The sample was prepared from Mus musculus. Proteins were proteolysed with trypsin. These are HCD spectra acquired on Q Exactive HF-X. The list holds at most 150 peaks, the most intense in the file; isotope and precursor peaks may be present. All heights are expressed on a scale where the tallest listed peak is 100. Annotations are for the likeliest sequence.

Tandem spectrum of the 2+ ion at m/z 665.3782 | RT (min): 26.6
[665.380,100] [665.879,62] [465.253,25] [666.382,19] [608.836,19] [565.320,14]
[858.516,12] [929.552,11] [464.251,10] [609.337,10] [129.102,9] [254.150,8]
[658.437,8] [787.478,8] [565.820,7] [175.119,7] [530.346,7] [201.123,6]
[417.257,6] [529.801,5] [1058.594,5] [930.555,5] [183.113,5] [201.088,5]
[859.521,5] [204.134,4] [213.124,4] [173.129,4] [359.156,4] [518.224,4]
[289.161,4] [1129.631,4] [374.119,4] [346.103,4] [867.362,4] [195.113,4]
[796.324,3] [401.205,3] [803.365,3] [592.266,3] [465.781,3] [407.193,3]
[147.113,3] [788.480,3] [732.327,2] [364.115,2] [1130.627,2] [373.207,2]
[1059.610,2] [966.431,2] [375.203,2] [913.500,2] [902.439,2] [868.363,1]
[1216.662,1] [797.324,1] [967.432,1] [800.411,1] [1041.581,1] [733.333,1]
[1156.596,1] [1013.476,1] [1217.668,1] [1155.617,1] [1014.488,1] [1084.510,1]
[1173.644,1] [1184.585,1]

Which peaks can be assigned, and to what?
175.119: y1 +R, 289.161: y2 +N, 417.257: y3 +K, 530.346: y4 +L, 658.437: y5 +K, 787.478: y6 +E, 858.516: y7 +A, 929.552: y8 +A, 1058.594: y9 +E, 529.801: y9^2+, 1129.631: y10 +A, 565.320: y10^2+, 1216.662: y11 +S, 608.836: y11^2+, 201.123: b2 +LS, 401.205: b4 +AE, 800.411: b8, 913.500: b9 +L, 183.113: b2-H2O, 254.150: b3-H2O, 173.129: a2, 373.207: a4, 665.380: parent^2+, 201.088: AE internal, 359.156: SAEA internal, 565.820: y10^2+ isotope, 609.337: y11^2+ isotope, 665.879: parent^2+ isotope, 666.382: parent^2+ 2nd isotope, 788.480: y6 isotope, 859.521: y7 isotope, 930.555: y8 isotope, 1130.627: y10 isotope, 1217.668: y11 isotope

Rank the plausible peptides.
LSAEAAEKLKNR 0.99

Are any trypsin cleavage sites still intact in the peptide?
2 (after K8 and K10).

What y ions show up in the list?
y1, y2, y3, y4, y5, y6, y7, y8, y9, y10 and y11.

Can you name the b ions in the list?
b2, b4, b8 and b9.

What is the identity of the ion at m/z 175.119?
For m/z 175.119, the assignment is y1: the last residue (R), charge 1+.